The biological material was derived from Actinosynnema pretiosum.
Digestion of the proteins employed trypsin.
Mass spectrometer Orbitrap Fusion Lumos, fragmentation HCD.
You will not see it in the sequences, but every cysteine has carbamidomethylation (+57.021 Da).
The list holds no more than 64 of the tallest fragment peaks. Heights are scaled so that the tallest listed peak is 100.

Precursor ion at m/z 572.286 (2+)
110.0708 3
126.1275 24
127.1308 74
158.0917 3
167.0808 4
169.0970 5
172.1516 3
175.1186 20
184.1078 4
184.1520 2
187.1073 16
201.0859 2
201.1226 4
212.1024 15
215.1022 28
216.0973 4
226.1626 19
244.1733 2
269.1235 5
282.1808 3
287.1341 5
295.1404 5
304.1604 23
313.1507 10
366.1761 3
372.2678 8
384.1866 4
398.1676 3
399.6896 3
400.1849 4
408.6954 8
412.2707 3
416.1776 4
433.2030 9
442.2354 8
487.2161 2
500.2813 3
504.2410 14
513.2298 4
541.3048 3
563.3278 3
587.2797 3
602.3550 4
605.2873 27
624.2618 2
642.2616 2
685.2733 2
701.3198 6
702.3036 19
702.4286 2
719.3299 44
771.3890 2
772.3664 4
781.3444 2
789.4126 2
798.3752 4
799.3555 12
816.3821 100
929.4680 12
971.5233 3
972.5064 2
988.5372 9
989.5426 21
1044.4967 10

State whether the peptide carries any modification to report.
Negative.

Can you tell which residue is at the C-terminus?
R = arginine.

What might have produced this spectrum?
- VDLPNTAEER: 99%

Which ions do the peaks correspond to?
y7 = 816.3821, y6 = 719.3299, b2 = 215.1022, y5 = 605.2873, y2 = 304.1604, y1 = 175.1186, y6-NH3 = 702.3036, a2 = 187.1073, int. PN = 212.1024, y4 = 504.2410, y8 = 929.4680, y7-NH3 = 799.3555, y9 = 1044.4967, int. PNT = 313.1507, y3 = 433.2030, y7^2+ = 408.6954, y6-H2O = 701.3198, int. PNT-H2O = 295.1404, y2-NH3 = 287.1341, y7-NH3^2+ = 400.1849, y3-NH3 = 416.1776, int. NT = 216.0973, int. PNTA = 384.1866, int. PN-CO = 184.1078, int. PNTAE = 513.2298, y7-H2O = 798.3752, y7-H2O^2+ = 399.6896, y1-NH3 = 158.0917, y5-H2O = 587.2797, y4-NH3 = 487.2161, int. AE = 201.0859

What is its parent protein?
Protein-L-isoaspartate O-methyltransferase (KCV87_32105, A0AA45R3U4), residues 344 to 353.

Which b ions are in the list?
b2.